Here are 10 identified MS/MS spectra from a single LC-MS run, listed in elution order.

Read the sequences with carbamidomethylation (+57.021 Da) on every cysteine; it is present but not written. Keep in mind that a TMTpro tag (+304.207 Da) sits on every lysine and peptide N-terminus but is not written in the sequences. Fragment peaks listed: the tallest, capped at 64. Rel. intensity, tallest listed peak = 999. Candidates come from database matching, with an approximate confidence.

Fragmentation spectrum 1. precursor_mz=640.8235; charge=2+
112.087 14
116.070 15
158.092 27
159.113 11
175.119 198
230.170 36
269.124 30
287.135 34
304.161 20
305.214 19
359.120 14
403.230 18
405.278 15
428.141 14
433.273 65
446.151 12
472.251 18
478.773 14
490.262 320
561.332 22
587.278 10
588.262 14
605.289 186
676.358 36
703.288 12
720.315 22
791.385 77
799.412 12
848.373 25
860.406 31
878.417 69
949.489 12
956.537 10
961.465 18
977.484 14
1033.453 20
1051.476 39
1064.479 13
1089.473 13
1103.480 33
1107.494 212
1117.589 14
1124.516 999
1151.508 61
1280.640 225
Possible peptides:
- QQDDSVER: near certain, 99%
Fragment matches: 112.087 imm. R-NH3, 158.092 y1-NH3, 175.119 y1, 287.135 y2-NH3, 304.161 y2, 305.214 intact tag, 359.120 internal-QDD, 403.230 y3, 405.278 a1, 433.273 b1, 446.151 internal-QDDS, 472.251 y4-H2O, 490.262 y4, 561.332 b2, 587.278 y5-H2O, 588.262 y5-NH3, 605.289 y5, 676.358 b3, 703.288 y6-NH3, 720.315 y6, 791.385 b4, 848.373 y7, 860.406 b5-H2O, 878.417 b5, 949.489 a6, 977.484 b6, 1280.640 precursor

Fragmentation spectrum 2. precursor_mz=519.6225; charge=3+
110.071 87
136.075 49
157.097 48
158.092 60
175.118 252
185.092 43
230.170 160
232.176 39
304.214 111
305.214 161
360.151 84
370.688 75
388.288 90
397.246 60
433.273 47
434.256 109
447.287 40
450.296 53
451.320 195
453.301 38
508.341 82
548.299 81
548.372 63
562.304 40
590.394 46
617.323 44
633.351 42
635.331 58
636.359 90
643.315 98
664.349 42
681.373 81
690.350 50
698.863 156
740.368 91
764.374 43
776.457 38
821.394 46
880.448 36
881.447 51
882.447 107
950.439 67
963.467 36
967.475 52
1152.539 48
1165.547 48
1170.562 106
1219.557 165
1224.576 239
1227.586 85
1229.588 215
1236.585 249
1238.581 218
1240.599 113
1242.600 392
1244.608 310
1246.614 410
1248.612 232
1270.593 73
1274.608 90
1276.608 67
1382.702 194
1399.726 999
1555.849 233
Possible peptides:
- ENSEGEKR: very likely, 90%
Fragment matches: 158.092 y1-NH3, 175.118 y1, 304.214 y2++, 305.214 intact tag, 397.246 y4++, 434.256 b1, 548.299 b2, 562.304 y7++, 590.394 y2-NH3, 617.323 b3-H2O, 635.331 b3, 764.374 b4, 776.457 y4-NH3, 821.394 b5, 950.439 b6

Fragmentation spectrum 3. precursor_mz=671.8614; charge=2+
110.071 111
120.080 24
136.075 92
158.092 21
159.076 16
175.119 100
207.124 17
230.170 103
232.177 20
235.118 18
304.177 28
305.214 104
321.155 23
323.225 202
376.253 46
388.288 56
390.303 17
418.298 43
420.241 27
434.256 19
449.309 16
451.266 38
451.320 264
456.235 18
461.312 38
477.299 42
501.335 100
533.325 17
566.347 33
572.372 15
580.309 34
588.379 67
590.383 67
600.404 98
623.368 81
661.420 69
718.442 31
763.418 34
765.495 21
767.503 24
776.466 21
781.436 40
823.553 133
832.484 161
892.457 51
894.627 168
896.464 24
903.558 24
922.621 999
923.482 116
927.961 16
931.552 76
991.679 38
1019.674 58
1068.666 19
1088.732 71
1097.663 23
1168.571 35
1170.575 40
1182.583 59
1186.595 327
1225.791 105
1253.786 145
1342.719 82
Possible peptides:
- DLTEELYR: very likely, 90%
Fragment matches: 136.075 imm. Y, 158.092 y1-NH3, 175.119 y1, 305.214 intact tag, 321.155 y2-NH3, 420.241 b1, 451.266 y3, 533.325 b2, 580.309 y4, 763.418 b4, 892.457 b5, 923.482 y7, 1342.719 precursor

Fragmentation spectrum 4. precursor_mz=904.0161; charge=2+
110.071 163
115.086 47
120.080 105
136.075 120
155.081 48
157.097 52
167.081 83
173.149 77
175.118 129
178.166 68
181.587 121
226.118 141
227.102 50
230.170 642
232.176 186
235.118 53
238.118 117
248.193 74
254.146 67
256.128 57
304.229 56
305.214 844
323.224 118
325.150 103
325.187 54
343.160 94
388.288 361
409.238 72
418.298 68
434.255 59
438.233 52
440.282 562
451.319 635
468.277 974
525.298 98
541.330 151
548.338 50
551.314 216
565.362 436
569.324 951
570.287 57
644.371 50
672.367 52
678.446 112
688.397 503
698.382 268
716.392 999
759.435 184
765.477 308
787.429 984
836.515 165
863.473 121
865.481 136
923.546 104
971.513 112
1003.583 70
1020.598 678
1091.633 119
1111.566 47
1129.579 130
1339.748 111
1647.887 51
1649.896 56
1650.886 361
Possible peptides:
- YTFAPSASLNK: near certain, 99%
Fragment matches: 120.080 imm. F, 136.075 imm. Y, 238.118 internal-APS-H2O, 256.128 internal-APS, 305.214 intact tag, 343.160 internal-PSAS, 440.282 a1, 451.319 y1, 468.277 b1, 541.330 a2, 548.338 y2-NH3, 551.314 b2-H2O, 565.362 y2, 569.324 b2, 570.287 internal-PSASLN, 678.446 y3, 688.397 a3, 698.382 b3-H2O, 716.392 b3, 759.435 a4, 765.477 y4, 787.429 b4, 836.515 y5, 923.546 y6, 971.513 b6, 1020.598 y7, 1091.633 y8, 1111.566 b8-H2O, 1129.579 b8, 1339.748 y10

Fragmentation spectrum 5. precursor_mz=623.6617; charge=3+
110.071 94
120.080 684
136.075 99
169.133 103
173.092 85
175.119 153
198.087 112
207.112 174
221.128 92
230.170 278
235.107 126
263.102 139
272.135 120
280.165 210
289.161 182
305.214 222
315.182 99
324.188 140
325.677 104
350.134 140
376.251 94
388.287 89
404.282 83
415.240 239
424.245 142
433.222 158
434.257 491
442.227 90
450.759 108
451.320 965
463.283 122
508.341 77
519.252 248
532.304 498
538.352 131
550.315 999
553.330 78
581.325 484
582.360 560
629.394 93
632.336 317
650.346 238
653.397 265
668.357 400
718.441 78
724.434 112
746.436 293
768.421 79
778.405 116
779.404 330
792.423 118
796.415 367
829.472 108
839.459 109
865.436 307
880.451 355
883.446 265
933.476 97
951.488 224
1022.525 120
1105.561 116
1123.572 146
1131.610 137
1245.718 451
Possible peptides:
- EFSQSFDAAMK: near certain, 99%
Fragment matches: 120.080 imm. F, 207.112 internal-FS-CO, 235.107 internal-FS, 263.102 internal-FD, 305.214 intact tag, 350.134 internal-SFD, 434.257 b1, 451.320 y1, 553.330 a2, 581.325 b2, 582.360 y2, 650.346 b3-H2O, 653.397 y3, 668.357 b3, 724.434 y4, 768.421 a4, 778.405 b4-H2O, 796.415 b4, 839.459 y5, 865.436 b5-H2O, 883.446 b5
Likely also present: ASSPVTAATFITENR (3+), giving 175.119 y1, 289.161 y2, 463.283 b2, 519.252 y4, 550.315 b3, 632.336 y5, 746.436 b5, 779.404 y6, 880.451 y7, 951.488 y8, 1022.525 y9, 1123.572 y10

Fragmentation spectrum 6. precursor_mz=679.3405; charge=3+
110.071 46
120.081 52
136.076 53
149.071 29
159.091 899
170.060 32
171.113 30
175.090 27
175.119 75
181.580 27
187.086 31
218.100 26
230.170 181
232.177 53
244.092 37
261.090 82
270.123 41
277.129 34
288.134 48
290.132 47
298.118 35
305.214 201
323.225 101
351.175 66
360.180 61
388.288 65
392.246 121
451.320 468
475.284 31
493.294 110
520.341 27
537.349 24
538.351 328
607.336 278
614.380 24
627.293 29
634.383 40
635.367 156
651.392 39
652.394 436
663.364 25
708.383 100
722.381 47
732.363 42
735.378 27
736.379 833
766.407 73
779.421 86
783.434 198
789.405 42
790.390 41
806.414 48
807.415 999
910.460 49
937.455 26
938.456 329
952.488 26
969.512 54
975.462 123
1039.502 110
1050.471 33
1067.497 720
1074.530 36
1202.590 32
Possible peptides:
- STNEAMEWMNSK: near certain, 99%
Fragment matches: 159.091 imm. W, 244.092 internal-NE, 261.090 internal-ME, 305.214 intact tag, 392.246 b1, 451.320 y1, 475.284 b2-H2O, 493.294 b2, 520.341 y2-H2O, 538.351 y2, 607.336 b3, 634.383 y3-H2O, 635.367 y3-NH3, 652.394 y3, 708.383 a4, 736.379 b4, 766.407 y4-NH3, 779.421 a5, 783.434 y4, 789.405 b5-H2O, 790.390 b5-NH3, 807.415 b5, 910.460 a6, 938.456 b6, 952.488 y5-NH3, 969.512 y5, 1039.502 a7, 1050.471 b7-NH3, 1067.497 b7

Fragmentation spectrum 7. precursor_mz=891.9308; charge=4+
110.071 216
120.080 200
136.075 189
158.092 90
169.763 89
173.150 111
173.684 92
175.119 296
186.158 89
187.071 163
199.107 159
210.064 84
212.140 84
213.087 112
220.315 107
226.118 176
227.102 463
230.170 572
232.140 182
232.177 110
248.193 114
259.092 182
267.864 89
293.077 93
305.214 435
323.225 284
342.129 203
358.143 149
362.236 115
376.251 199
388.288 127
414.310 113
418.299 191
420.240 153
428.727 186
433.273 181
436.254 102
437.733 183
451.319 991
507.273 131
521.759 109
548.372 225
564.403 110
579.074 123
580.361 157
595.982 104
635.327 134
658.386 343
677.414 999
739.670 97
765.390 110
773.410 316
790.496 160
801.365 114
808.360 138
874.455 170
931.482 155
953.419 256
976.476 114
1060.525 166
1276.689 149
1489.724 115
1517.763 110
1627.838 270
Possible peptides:
- AGPGADTGEEGEVEEEVENPEMVDLPEK: very likely, 90%
Fragment matches: 226.118 internal-PGA, 305.214 intact tag, 358.143 internal-PEM, 376.251 b1, 433.273 b2, 451.319 y1, 580.361 y2, 658.386 b5, 677.414 y3, 773.410 b6, 790.496 y4, 874.455 b7, 931.482 b8, 1060.525 b9

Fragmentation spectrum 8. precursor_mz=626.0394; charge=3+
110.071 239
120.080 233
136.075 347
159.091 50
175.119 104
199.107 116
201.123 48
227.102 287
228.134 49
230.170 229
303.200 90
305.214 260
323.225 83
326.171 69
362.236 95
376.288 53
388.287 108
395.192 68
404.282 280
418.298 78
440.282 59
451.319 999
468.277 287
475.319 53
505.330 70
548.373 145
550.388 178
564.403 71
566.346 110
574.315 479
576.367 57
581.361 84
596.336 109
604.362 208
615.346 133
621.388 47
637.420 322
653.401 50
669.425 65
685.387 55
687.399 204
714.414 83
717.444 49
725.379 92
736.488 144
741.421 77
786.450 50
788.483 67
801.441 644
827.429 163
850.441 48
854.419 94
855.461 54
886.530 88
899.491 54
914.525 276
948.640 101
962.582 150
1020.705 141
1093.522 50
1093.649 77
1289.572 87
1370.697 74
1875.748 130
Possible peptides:
- GPDINLPEVSVK: near certain, 99%
Fragment matches: 305.214 intact tag, 326.171 internal-PDI, 362.236 b1, 451.319 y1, 550.388 y2, 574.315 b3, 637.420 y3, 687.399 b4, 736.488 y4, 801.441 b5, 886.530 a6, 914.525 b6, 962.582 y6

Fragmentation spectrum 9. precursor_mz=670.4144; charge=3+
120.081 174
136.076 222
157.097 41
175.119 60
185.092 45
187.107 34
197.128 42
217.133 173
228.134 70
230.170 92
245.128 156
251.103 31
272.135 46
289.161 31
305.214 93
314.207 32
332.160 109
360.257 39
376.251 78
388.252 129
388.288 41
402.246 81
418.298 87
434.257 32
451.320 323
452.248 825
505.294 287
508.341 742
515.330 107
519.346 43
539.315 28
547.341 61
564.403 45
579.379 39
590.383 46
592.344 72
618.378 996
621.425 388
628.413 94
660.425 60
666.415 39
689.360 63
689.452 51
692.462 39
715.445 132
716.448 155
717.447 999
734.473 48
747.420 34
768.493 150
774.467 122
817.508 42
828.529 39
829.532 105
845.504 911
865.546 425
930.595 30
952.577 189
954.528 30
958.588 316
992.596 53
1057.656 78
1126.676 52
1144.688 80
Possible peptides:
- AELVQLVSPFLGK: near certain, 99%
Fragment matches: 120.081 imm. F, 157.097 internal-SP-CO, 185.092 internal-SP, 187.107 internal-VS, 217.133 internal-PF-CO, 228.134 internal-VQ, 245.128 internal-PF, 305.214 intact tag, 332.160 internal-SPF, 376.251 b1, 451.320 y1, 505.294 b2, 508.341 y2, 590.383 a3, 618.378 b3, 621.425 y3, 689.452 a4, 717.447 b4, 768.493 y4, 817.508 a5, 845.504 b5, 865.546 y5, 930.595 a6, 952.577 y6, 958.588 b6, 1057.656 b7, 1126.676 b8-H2O, 1144.688 b8

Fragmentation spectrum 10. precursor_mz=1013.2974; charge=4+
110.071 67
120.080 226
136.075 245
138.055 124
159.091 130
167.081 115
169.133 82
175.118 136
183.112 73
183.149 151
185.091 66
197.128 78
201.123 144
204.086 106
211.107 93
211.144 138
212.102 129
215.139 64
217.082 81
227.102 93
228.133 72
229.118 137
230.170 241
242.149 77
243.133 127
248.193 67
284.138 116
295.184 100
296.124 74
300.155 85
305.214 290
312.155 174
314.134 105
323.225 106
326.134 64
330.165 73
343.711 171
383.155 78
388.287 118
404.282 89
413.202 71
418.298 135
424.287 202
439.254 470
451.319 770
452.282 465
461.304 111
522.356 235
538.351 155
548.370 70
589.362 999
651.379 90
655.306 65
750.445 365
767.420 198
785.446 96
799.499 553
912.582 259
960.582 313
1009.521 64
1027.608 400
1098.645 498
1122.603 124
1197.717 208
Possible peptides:
- GVQPLLDAVLEYLPNPSEVQNYAILNQNDSK: very likely, 90%
Fragment matches: 136.075 imm. Y, 296.124 internal-PSE-H2O, 300.155 internal-LDA, 305.214 intact tag, 314.134 internal-PSE, 413.202 internal-PSEV, 439.254 internal-PLLD, 451.319 y1, 461.304 b2, 538.351 y2, 589.362 b3, 655.306 internal-PSEVQN, 767.420 y4, 799.499 b5, 912.582 b6, 1009.521 y6, 1027.608 b7, 1098.645 b8, 1122.603 y7, 1197.717 b9

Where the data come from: Organism of origin: Mus musculus. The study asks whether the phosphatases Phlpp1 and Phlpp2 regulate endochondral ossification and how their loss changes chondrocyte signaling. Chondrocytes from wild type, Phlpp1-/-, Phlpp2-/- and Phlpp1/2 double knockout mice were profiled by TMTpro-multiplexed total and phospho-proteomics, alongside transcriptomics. Sample details: material: chondrocytes; extract: total protein (unenriched); fraction: 04. Digestion protease: trypsin. These spectra were measured on Orbitrap Fusion Lumos.